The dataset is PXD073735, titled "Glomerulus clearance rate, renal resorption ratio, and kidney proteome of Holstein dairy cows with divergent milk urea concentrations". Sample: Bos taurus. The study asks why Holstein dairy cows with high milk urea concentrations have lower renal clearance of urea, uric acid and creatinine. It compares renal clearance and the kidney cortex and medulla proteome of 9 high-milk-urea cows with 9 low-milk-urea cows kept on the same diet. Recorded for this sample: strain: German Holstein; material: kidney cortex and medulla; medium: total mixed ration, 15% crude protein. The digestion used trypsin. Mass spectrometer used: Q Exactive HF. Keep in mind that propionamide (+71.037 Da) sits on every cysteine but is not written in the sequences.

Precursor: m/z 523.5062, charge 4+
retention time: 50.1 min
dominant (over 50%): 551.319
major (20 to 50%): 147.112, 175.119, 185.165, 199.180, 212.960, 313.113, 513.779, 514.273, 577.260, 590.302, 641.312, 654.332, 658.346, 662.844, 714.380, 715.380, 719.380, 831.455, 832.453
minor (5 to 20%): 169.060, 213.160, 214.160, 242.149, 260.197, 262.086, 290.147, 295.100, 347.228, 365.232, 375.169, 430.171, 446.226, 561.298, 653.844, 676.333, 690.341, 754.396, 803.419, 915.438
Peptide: M[Oxidation]NLASEPQEALHIGSAHNR
Posterior probability: 0.90
Alternatives: n/a
Modified residues: oxidation on M1; Share of listed intensity explained: 13%; Organism: Bos taurus; Neutral mass: 2089.996 Da
Marked peaks:
mz,ion
641.312,y6
175.119,y1
446.226,y8++
375.169,b3
754.396,y7
262.086,b2